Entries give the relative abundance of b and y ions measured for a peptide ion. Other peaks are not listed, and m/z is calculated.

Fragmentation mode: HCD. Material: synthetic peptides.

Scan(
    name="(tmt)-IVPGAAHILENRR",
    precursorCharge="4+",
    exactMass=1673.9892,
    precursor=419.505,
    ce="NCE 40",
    mz_values=[175.119, 223.135, 287.656, 313.182, 331.220, 343.254, 344.198, 400.741, 442.323, 445.263, 469.270, 504.789, 539.375, 540.307, 568.818, 574.306, 596.397, 617.344, 667.434, 687.390, 738.471, 800.474],
    intensity_values=[39, 13, 1, 8, 1, 100, 11, 21, 77, 4, 13, 8, 2, 4, 15, 3, 28, 5, 11, 7, 7, 4],
    label=["y1", "y3++", "y4++", "y7+++", "y2", "b1", "y5++", "y6++", "b2", "y3", "y7++", "y8++", "b3", "y9++", "y10++", "y4", "b4", "y11++", "b5", "y5", "b6", "y6"]
)

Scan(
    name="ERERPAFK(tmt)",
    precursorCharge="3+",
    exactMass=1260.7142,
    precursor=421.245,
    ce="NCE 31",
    mz_values=[262.176, 286.151, 346.221, 370.196, 376.276, 424.271, 443.730, 488.793, 523.344, 571.295, 594.381, 668.347, 691.434],
    intensity_values=[7, 53, 17, 6, 100, 23, 15, 59, 91, 8, 27, 5, 32],
    label=["y2++", "b2", "y4++", "b6++", "y1", "y5++", "b7++", "y6++", "y2", "b4", "y3", "b5", "y4"]
)

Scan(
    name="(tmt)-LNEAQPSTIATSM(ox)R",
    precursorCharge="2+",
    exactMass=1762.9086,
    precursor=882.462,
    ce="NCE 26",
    mz_values=[343.254, 586.340, 657.377, 785.435, 979.488],
    intensity_values=[40, 40, 40, 100, 60],
    label=["b1", "b3", "b4", "b5", "y9"]
)

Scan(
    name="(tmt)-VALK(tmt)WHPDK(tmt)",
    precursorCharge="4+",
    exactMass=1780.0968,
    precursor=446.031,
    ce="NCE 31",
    mz_values=[246.155, 294.681, 329.239, 363.211, 376.276, 398.590, 400.276, 435.812, 469.283, 484.962, 491.303, 513.360, 528.852, 588.355, 597.382, 703.421, 725.414, 870.618, 1056.697],
    intensity_values=[1, 100, 4, 4, 41, 6, 6, 67, 5, 1, 55, 4, 71, 81, 74, 1, 2, 2, 1],
    label=["y2++", "y3++", "b1", "y4++", "y1", "b6+++", "b2", "b4++", "b8+++", "y8+++", "y2", "b3", "b5++", "y3", "b6++", "b8++", "y4", "b4", "b5"]
)

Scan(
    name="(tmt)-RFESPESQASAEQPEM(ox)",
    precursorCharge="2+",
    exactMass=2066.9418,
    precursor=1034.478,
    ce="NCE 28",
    mz_values=[166.053, 295.096, 386.271, 392.149, 520.207, 631.322, 662.382, 674.838, 710.357, 720.287, 749.414, 774.878, 838.908, 887.434, 951.955, 975.510, 1190.600, 1261.637, 1419.707, 1548.749, 1676.808],
    intensity_values=[7, 7, 6, 100, 8, 5, 12, 5, 6, 3, 8, 26, 79, 7, 45, 9, 8, 7, 7, 21, 43],
    label=["y1", "y2", "b1", "y3", "y4", "b9++", "b3", "b10++", "b11++", "y6", "b4", "b12++", "b13++", "b14++", "b15++", "b6", "b8", "b9", "b11", "b12", "b13"]
)

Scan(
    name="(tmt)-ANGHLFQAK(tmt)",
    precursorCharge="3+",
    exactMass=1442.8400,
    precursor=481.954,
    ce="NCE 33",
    mz_values=[288.189, 305.169, 361.711, 376.276, 415.250, 435.245, 447.313, 472.272, 499.274, 515.306, 534.793, 575.371, 609.331, 722.440, 835.524, 869.483],
    intensity_values=[1, 100, 41, 30, 3, 8, 43, 33, 7, 1, 2, 35, 40, 35, 5, 2],
    label=["y3++", "b4++", "b5++", "y1", "b2", "b6++", "y2", "b3", "b7++", "y7++", "b8++", "y3", "b4", "y4", "y5", "b6"]
)

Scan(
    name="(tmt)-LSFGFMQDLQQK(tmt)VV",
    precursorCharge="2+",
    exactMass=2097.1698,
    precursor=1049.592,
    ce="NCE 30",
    mz_values=[343.254, 430.286, 574.413, 577.355, 634.376, 702.471, 781.445, 830.530, 912.485, 941.518, 943.614, 991.053, 1058.641, 1155.571, 1186.699, 1268.655, 1317.740, 1396.713, 1464.808, 1521.830, 1524.772, 1668.898, 1755.930],
    intensity_values=[47, 28, 24, 23, 16, 22, 22, 18, 16, 100, 46, 94, 15, 42, 14, 11, 15, 9, 7, 15, 6, 6, 14],
    label=["b1", "b2", "y3", "b3", "b4", "y4", "b5", "y5", "b6", "b12++", "y6", "b13++", "y7", "b8", "y8", "b9", "y9", "b10", "y10", "y11", "b11", "y12", "y13"]
)

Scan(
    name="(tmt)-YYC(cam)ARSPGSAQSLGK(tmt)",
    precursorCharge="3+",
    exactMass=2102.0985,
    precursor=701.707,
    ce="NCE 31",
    mz_values=[376.276, 393.234, 433.297, 472.237, 515.753, 537.311, 546.381, 556.297, 580.827, 592.790, 633.413, 636.306, 658.878, 671.824, 716.328, 735.854, 761.472, 774.412, 779.370, 787.365, 832.509, 835.912, 855.943, 864.422, 919.541, 943.466, 976.562, 1073.615, 1160.647, 1342.641],
    intensity_values=[29, 41, 100, 60, 56, 26, 46, 15, 9, 8, 77, 14, 8, 22, 13, 48, 28, 29, 47, 14, 18, 36, 97, 18, 9, 7, 9, 51, 21, 4],
    label=["y1", "b1", "y2", "b5++", "b6++", "y9++", "y3", "b2", "y10++", "b8++", "y4", "b9++", "y11++", "b10++", "b3", "b11++", "y5", "y13++", "b12++", "b4", "y6", "b13++", "y14++", "b14++", "y7", "b5", "y8", "y9", "y10", "b10"]
)

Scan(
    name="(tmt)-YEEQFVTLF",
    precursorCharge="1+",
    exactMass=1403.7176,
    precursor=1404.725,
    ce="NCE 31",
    mz_values=[393.234, 522.276, 651.319, 779.377, 926.446, 1025.514, 1126.562, 1239.646],
    intensity_values=[11, 19, 34, 72, 100, 64, 45, 15],
    label=["b1", "b2", "b3", "b4", "b5", "b6", "b7", "b8"]
)